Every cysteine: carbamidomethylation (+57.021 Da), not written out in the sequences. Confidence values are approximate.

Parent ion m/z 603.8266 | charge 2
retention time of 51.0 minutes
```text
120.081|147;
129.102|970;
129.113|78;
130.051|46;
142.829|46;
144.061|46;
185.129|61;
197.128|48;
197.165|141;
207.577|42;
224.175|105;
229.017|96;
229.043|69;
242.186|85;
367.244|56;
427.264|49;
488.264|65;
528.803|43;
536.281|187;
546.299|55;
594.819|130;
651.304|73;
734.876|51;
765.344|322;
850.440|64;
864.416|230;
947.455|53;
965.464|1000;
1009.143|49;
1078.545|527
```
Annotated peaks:
536.281 → y4
651.304 → y5
765.344 → y6
864.416 → y7
965.464 → y8
1078.545 → y9
242.186 → b2
947.455 → y8-H2O
224.175 → b2-H2O
594.819 → precursor-H2O^2+
120.081 → immonium F
129.113 → immonium R
Matches:
#1 KLTVNDFVRD 99%
Calculated mass: 1205.6404 Da
Mass error: -1.5 ppm
Intensity explained: 60%
Bond coverage: 6 of 9
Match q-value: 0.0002

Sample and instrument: The analysed material came from Homo sapiens. Recorded for this sample: material: frontal cortex; clinical group: Alzheimer's disease. Proteins were digested with Lys-N. Instrument: Orbitrap Eclipse, HCD.